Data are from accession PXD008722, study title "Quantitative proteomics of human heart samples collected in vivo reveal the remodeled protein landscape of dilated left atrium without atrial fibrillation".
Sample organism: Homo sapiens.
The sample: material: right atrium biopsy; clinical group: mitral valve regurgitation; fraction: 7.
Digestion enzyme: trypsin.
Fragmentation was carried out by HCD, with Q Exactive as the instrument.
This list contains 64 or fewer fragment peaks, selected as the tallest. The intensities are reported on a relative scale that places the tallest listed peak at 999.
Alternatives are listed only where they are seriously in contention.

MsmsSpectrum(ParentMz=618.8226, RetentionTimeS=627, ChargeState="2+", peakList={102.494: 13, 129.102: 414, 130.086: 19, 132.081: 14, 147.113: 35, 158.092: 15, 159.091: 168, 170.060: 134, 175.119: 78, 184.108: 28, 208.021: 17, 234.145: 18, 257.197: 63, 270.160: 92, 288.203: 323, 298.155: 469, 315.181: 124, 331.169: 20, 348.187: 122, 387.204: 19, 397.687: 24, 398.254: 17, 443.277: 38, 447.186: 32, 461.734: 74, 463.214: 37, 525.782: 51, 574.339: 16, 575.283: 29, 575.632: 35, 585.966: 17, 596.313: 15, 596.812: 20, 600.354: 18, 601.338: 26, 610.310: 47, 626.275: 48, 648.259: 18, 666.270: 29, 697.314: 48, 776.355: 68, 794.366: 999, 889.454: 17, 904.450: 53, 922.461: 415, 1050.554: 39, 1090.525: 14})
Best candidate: WKKPAYDGGSK [very strong, 99%]
PTMs: none
Elemental formula: C57H85N15O16
Theoretical neutral mass: 1235.6299 Da
Precursor mass error: +0.6 ppm
Backbone bonds with an ion: 9 of 10
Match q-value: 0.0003
Protein: Titin (TTN, Q8WZ42)
Position in protein: 25550-25560
Stretches of unproven order: none
Annotated peaks: 794.366 (y8), 298.155 (b2-NH3), 922.461 (y9), 129.102 (y1-H2O), 159.091 (imm W), 315.181 (b2), 348.187 (y4), 461.734 (y9++), 776.355 (y8-H2O), 257.197 (internal KK), 904.450 (y9-H2O), 525.782 (y10++), 626.275 (y6), 697.314 (y7), 610.310 (precursor-NH3++), 1050.554 (y10), 443.277 (b3), 463.214 (y5), 147.113 (y1), 447.186 (internal PAYD), 397.687 (y8++), 130.086 (y1-NH3), 234.145 (y2), 889.454 (b7), 1090.525 (b10)